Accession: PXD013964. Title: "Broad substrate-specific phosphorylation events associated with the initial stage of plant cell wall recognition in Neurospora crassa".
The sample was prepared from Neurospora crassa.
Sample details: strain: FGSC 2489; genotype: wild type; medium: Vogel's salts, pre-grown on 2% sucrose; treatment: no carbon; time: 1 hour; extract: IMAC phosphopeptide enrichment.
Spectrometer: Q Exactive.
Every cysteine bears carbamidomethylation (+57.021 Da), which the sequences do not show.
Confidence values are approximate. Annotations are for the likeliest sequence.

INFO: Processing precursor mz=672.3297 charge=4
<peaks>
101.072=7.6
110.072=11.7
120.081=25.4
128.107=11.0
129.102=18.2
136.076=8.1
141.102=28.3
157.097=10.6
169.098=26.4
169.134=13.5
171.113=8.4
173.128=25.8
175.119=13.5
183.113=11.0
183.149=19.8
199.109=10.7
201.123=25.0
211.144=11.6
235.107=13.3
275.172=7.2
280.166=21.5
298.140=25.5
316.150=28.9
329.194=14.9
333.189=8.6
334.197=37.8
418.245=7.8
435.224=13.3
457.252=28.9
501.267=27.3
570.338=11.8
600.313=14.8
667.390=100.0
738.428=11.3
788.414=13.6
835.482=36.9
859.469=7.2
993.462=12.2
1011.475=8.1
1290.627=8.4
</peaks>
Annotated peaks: -
Possible peptides: unknown
Precursor neutral mass: 2685.290 Da